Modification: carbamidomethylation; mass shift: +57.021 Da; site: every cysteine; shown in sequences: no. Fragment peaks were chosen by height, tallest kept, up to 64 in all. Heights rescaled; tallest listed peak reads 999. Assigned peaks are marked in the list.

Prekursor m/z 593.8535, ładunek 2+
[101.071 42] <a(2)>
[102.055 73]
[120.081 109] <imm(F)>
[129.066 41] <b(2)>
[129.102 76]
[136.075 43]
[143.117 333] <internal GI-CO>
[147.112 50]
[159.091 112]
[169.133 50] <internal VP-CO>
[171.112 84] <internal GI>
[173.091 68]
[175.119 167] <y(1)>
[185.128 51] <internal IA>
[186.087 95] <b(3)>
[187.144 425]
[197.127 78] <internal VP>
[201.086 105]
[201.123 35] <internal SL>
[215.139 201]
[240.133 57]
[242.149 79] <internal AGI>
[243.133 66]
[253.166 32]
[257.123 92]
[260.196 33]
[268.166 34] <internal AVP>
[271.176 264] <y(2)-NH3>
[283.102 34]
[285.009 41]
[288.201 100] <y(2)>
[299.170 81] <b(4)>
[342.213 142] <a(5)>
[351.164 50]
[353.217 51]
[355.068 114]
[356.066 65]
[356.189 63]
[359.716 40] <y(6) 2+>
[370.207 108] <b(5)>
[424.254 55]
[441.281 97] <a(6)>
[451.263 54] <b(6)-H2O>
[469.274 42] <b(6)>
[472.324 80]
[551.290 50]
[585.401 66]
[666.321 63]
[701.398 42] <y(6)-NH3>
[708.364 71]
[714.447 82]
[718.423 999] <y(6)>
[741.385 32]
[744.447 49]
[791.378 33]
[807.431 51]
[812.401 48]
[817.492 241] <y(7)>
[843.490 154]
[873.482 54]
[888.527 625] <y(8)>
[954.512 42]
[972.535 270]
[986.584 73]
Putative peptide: GAGIAVPVFSLR (99%)
Intensity explained: 56%; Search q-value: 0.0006; Organism: Marchantia polymorpha; Residues the ladder does not order: G1-A2, P7-S10

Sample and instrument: The sample was prepared from Marchantia polymorpha. Experimental condition: run type: fraction series; material: thallus with rhizoids; pooled conditions: Tak-1, Tak-2, Mpfer-1, Mpmri-1; extract: strong cation exchange fractionation; fraction: SCX fraction 7. Proteins were cut into peptides with trypsin. Spectra were acquired by HCD fragmentation; the instrument was Q Exactive Plus.